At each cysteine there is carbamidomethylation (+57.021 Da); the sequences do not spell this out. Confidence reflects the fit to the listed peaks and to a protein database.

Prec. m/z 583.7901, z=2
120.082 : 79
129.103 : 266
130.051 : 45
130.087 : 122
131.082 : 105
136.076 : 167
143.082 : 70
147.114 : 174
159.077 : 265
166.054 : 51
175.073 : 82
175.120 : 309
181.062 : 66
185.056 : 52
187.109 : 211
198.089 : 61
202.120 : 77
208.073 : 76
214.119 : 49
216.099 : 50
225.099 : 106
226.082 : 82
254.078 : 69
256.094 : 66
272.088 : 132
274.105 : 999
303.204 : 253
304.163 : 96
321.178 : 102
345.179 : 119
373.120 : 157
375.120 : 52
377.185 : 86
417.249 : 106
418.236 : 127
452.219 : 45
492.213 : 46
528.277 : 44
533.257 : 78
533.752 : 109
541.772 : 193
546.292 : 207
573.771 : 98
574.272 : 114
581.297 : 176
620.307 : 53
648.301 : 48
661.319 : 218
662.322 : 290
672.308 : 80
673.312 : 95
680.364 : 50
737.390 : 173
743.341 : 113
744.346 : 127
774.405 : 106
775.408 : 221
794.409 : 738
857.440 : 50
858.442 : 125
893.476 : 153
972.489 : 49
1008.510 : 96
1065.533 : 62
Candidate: TGDVGGVYDGVK
Estimated probability: 0.99
Modifications: none
Chemical formula: C50H79N13O19
Precursor error: +3.5 ppm
Backbone bonds with an ion: 10 of 11
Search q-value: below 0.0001
Measured neutral mass: 1165.566 Da
Order not shown by the fragments: G10-V11
Interpreted peaks: b_3 (274.105); y_8 (794.409); y_1-H2O (129.103); b_2 (159.077); y_3 (303.204); y_5 (581.297); y_1 (147.114); y_7 (737.390); imm(Y) (136.076); y_9 (893.476); y_4 (418.236); y_1-NH3 (130.087); a_2 (131.082); y_10 (1008.510); int. GGVY (377.185); b_3-H2O (256.094); y_11 (1065.533); y_6 (680.364); int. VGG (214.119)

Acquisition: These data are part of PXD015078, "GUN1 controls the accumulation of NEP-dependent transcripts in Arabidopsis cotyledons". The sample was prepared from Arabidopsis thaliana. The sample: strain: Col-0; genotype: wild type; material: seedlings (cotyledons); treatment: lincomycin; time: 6 days after sowing; extract: soluble protein fraction. The protease here was trypsin. Instrument: Q Exactive.